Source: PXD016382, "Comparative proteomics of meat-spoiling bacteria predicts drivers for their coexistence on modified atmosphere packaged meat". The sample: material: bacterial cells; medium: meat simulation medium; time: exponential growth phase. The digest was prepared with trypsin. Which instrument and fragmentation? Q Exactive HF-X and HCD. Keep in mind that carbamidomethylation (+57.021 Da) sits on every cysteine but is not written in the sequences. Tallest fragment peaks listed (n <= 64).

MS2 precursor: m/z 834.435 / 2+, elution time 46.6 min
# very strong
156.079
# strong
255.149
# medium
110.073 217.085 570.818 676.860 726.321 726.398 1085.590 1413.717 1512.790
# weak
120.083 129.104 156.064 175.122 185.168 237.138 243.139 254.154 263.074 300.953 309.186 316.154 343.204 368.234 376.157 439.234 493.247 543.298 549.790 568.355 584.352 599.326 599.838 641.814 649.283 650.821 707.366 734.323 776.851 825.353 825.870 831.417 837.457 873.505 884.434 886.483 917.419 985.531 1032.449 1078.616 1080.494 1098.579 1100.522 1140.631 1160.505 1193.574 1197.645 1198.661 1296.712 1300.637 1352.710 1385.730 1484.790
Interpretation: TDVPDFRPGDTVIVH
ID confidence: 0.99
Chemical formula: C74H114N20O24 | Bonds covered: 9 of 14 | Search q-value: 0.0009 | From protein: Large ribosomal subunit protein bL19 (rplS, A0A1D2L9U0) | Residues: 14-28 | Species: Brochothrix thermosphacta | Measured neutral mass: 1666.855 Da | Residues whose order the peaks leave open: T1-D2, P4-D5, F6-R7, P8-G9, T11-V12
Peaks accounted for: {"156.079": "y1", "255.149": "y2", "368.234": "y3", "568.355": "y5", "837.457": "y8", "1140.631": "y10", "570.818": "y10^2", "1352.710": "y12", "676.860": "y12^2", "726.398": "y13^2", "217.085": "b2", "316.154": "b3", "831.417": "b7", "493.247": "b9^2", "1100.522": "b10", "1300.637": "b12", "650.821": "b12^2", "1413.717": "b13", "707.366": "b13^2", "1512.790": "b14", "237.138": "y2-H2O", "641.814": "b12-H2O^2", "1385.730": "a13", "1484.790": "a14", "110.073": "imm. H", "120.083": "imm. F"}